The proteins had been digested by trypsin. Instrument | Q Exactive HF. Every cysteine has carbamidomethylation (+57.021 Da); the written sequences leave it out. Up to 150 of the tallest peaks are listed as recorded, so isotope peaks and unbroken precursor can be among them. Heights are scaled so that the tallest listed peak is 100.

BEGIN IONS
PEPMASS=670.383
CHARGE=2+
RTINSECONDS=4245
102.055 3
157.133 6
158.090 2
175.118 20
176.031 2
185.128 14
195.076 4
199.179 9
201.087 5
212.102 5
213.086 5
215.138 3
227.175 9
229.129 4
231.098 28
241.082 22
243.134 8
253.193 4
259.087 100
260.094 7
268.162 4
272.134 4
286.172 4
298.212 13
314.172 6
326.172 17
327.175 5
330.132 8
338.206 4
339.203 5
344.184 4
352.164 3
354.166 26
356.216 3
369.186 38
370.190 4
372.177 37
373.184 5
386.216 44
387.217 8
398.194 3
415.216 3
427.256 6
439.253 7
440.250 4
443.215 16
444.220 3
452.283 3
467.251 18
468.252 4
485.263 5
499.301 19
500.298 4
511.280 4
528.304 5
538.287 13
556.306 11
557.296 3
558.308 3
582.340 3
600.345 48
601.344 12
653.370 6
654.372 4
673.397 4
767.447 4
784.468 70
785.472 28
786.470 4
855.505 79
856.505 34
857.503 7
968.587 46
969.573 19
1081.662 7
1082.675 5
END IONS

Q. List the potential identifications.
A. EEILALATLPNR (confident)

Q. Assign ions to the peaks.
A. a1 102.06, int LA-CO 157.13, y1-NH3 158.09, y1 175.12, int LA 185.13, int IL-CO 199.18, int PN 212.10, int TL 215.14, int IL 227.18, a2 231.10, b2-H2O 241.08, int EI 243.13, y2-NH3 272.13, int ILA 298.21, int EIL-H2O 338.21, a3 344.18, b3-H2O 354.17, int EIL 356.22, y3-NH3 369.19, y3-NH3 M+1 370.19, b3 372.18, b3 M+1 373.18, y3 386.22, y3 M+1 387.22, int EILA 427.26, b4-H2O 467.25, b4-H2O M+1 468.25, b4 485.26, y4 499.30, a5 528.30, b5-H2O 538.29, b5 556.31, y5-H2O 582.34, y5 600.35, y5 M+1 601.34, y6-H2O 653.37, y6-H2O M+1 654.37, y7-NH3 767.45, y7 784.47, y7 M+1 785.47, y7 M+2 786.47, y8 855.51, y8 M+1 856.51, y8 M+2 857.50, y9 968.59, y10 1081.66, y10 M+1 1082.68

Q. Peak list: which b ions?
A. b3, b4 and b5.

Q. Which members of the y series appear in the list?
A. y1, y3, y4, y5, y7, y8, y9 and y10.

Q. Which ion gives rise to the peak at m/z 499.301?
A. m/z 499.301 is y4: the last 4 residues (LPNR), charge 1+.

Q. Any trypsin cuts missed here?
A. No site was missed.